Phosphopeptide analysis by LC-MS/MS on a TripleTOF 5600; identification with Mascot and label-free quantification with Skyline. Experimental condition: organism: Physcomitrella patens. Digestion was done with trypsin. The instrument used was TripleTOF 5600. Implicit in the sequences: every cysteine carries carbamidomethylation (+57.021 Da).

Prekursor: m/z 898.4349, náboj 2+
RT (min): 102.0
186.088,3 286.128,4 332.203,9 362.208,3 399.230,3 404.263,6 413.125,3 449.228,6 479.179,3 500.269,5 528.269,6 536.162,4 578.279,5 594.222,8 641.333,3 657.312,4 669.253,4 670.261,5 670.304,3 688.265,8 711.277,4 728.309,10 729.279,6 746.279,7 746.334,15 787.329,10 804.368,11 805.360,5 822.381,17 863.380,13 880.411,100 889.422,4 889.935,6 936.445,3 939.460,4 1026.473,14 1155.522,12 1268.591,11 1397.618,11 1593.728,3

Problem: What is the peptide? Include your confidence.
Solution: DGILELESFDVESGSAK (confident, 99%)

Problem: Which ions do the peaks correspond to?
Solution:
| m/z | ion |
|---|---|
| 362.208 | y4 |
| 399.230 | b4 |
| 449.228 | y5 |
| 479.179 | ESFD internal |
| 528.269 | b5 |
| 578.279 | y6 |
| 889.422 | precursor-H2O²⁺ |
| 889.935 | precursor-NH3²⁺ |
| 939.460 | y9 |
| 1026.473 | y10 |
| 1155.522 | y11 |
| 1268.591 | y12 |
| 1397.618 | y13 |

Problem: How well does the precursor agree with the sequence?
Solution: The m/z should be 898.4334 in theory, so the error is +1.6 ppm.

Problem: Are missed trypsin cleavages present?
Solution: No, none.

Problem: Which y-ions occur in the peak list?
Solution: y4, y5, y6, y9, y10, y11, y12 and y13.

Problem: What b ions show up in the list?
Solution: b4 and b5.